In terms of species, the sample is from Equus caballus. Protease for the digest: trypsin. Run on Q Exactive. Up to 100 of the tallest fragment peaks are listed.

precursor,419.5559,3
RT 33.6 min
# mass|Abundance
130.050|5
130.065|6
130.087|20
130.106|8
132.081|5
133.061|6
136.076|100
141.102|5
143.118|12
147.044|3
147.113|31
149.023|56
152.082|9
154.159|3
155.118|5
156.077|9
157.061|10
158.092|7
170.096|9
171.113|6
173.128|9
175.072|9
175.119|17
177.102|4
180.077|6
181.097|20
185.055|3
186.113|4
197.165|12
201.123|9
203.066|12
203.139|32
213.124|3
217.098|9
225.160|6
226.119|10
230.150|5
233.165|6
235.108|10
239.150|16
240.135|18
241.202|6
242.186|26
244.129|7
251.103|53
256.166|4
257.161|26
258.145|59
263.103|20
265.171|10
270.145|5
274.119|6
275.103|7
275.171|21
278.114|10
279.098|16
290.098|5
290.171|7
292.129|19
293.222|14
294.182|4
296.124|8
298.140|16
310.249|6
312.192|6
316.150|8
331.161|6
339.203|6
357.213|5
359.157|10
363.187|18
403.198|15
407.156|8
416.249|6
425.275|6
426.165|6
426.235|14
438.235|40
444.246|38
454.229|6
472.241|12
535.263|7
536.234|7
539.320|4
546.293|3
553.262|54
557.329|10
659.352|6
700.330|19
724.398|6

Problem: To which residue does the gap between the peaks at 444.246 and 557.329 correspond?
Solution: The step is 113.083; leucine or isoleucine (L/I) has residue mass 113.084 and matches it.

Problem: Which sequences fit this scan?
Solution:
  LKN(deam)SLFDYQK, probability 99%

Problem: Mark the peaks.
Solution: 136.076 -> immonium Y | 258.145 -> y2-NH3 | 553.262 -> y4 | 438.235 -> y3 | 444.246 -> b4 | 147.113 -> y1 | 257.161 -> y2-H2O | 242.186 -> b2 | 275.171 -> y2 | 130.087 -> y1-NH3 | 700.330 -> y5 | 298.140 -> internal N(deam)SL-H2O | 426.235 -> b4-H2O | 557.329 -> b5 | 407.156 -> internal DYQ | 316.150 -> internal N(deam)SL | 536.234 -> y4-NH3 | 331.161 -> internal KN(deam)S | 339.203 -> b3-H2O | 426.165 -> internal FDY | 416.249 -> a4 | 225.160 -> b2-NH3 | 357.213 -> b3 | 539.320 -> b5-H2O

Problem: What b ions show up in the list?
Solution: b2, b3, b4 and b5.

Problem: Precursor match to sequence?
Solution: The theoretical m/z is 419.5556, which gives an error of +0.8 ppm.

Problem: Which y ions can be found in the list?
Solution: y1, y2, y3, y4 and y5.